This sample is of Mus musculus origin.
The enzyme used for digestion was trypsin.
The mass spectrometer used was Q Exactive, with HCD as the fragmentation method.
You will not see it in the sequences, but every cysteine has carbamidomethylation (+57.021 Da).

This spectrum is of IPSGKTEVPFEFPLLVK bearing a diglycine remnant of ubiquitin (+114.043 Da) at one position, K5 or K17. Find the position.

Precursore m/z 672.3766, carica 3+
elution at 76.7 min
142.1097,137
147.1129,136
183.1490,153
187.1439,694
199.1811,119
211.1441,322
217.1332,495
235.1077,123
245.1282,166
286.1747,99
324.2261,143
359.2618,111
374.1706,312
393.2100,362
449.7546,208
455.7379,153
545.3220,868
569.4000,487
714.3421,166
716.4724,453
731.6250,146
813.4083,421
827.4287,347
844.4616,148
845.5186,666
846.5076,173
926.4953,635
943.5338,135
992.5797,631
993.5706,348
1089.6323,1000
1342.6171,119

Site assignment: K5 (IPSGK[GG]TEVPFEFPLLVK). Putting the modification on K5 matches y9^2+ at 545.3220, y7 at 845.5186 and y9 at 1089.6323; putting it on K17 does not.

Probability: 99%
Labelled peaks: y1 (147.1129); y3 (359.2618); y5 (569.4000); y6 (716.4724); y7 (845.5186); y8 (992.5797); y9 (1089.6323); y9^2+ (545.3220); b2 (211.1441); b7 (827.4287); b8 (926.4953); a2 (183.1490); internal-PF-CO (217.1332); internal-PF (245.1282); internal-PLL (324.2261); internal-PFE (374.1706); internal-PSGK[GG]TE (714.3421)